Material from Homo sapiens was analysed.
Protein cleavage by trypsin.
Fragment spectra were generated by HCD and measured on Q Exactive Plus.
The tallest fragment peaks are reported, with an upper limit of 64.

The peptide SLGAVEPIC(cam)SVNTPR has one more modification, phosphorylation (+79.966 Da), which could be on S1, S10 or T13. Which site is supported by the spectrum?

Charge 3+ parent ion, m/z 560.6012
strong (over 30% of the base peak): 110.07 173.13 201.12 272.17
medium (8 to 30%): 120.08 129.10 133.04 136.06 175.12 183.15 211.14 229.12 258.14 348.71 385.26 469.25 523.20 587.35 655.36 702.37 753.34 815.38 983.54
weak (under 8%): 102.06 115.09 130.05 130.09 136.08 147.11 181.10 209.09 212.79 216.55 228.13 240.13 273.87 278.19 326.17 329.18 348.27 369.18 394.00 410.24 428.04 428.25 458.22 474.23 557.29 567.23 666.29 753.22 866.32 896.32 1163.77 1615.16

T13 bears the modification, and the peptide is SLGAVEPIC(cam)SVNT(ph)PR. Placement on T13 fits y4 at 567.23 and y5 at 666.29; placement on S10 does not. Fits T13, not S1: b2 at 201.12, b3 at 258.14 and y6 at 753.34.

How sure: 99%
Matched peaks:
immonium E	102.06
immonium C(cam)	133.04
a2	173.13
y1	175.12
internal-PI-CO	183.15
b2	201.12
internal-PI	211.14
internal-GAV	228.13
internal-VE	229.12
b3-H2O	240.13
b3	258.14
y2	272.17
internal-VEP	326.17
b4	329.18
b5-H2O	410.24
b5	428.25
y4-H3PO4	469.25
b6	557.29
y4	567.23
y6-H3PO4	655.36
y5	666.29
y6	753.34
y7-H3PO4	815.38